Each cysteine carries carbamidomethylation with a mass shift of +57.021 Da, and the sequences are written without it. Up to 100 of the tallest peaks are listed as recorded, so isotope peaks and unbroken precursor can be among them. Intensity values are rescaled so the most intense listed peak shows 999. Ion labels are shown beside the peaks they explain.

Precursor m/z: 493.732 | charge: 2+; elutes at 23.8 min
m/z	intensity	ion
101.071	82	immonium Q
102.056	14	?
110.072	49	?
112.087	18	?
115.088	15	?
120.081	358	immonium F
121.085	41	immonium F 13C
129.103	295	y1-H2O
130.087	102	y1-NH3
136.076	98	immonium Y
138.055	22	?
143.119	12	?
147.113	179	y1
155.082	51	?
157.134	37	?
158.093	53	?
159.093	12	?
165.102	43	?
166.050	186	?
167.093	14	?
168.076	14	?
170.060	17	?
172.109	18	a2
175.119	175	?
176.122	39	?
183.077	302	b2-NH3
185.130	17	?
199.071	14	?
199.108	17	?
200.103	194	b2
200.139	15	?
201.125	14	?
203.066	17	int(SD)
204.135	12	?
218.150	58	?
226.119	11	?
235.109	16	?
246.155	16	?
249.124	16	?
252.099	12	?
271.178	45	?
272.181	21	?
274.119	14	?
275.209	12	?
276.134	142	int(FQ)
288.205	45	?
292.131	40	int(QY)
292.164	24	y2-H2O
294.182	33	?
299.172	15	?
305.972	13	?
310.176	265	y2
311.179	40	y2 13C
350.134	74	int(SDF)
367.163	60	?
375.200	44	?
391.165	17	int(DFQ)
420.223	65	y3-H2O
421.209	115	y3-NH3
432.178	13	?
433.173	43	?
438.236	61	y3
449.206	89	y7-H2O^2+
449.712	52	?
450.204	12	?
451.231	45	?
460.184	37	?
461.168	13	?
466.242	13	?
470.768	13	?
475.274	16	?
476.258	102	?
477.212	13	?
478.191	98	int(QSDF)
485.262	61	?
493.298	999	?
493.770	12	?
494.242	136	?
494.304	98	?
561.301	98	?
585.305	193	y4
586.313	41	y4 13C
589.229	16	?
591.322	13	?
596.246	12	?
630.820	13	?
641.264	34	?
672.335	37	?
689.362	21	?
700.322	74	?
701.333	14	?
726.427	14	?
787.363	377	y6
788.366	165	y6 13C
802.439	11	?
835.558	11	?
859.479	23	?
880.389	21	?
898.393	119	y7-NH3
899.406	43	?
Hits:
  AQSDFQYK (prob. 0.99)
Calculated mass: 985.4505 Da; Protein: Trehalose-6-phosphate hydrolase (treA, Q184S7); Measured neutral mass: 985.449 Da; Order not shown by the fragments: A1-Q2, S3-D4

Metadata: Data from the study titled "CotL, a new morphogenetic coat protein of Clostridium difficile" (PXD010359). Derived from Clostridioides difficile 630. Recorded for this sample: strain: 630; material: spores; extract: total spore proteins, urea 8 M. The protease here was trypsin. Fragmentation: HCD; instrument: Q Exactive HF.